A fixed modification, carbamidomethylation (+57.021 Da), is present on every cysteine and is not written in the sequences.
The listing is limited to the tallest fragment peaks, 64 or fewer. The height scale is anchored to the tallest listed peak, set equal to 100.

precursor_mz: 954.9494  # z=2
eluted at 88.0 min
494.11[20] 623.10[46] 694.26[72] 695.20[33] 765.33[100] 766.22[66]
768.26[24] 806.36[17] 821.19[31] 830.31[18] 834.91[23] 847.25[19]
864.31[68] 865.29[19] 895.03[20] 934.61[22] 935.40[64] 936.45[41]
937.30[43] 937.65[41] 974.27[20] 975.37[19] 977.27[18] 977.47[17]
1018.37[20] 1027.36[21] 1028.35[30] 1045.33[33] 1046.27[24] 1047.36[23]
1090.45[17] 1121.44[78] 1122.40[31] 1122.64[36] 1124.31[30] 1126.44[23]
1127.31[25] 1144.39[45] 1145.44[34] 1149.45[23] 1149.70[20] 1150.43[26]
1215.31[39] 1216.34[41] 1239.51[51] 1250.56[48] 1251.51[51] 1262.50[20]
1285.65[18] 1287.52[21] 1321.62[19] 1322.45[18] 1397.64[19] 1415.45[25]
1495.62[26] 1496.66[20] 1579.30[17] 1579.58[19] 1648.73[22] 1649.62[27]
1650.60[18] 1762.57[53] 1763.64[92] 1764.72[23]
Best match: SYYSSAEWAVAAEYAIK (almost certain)
Modified residues: none
Chemical formula: C89H125N19O28
Mass error: -5.2 ppm
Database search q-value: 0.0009
Precursor neutral mass: 1907.884 Da
Labelled peaks: 765.33 y7; 1121.44 y10; 694.26 y6; 864.31 y8; 935.40 y9; 1762.57 b16; 1250.56 y11; 623.10 y5; 1144.39 b10; 936.45 y9 M+1; 1215.31 b11; 1145.44 b10 M+1; 1045.33 b9; 695.20 y6 M+1; 1122.40 y10 M+1; 1649.62 b15; 1495.62 y14; 1415.45 b13; 1046.27 b9 M+1; 1126.44 b10-H2O; 1027.36 b9-H2O; 974.27 b8; 494.11 y4; 1496.66 y14 M+1; 1321.62 y12; 847.25 y8-NH3; 865.29 y8 M+1; 1322.45 y12 M+1; 1650.60 b15 M+1; 830.31 y15^2

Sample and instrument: Organism of origin: Rhizobium cf. leguminosarum. Conditions of this sample: material: whole cell lysate; treatment: sulfoquinovose. Proteins were cut into peptides with trypsin. These are CID spectra acquired on LTQ Orbitrap Elite. Fragments were measured at unit resolution, so match them within 0.5 m/z.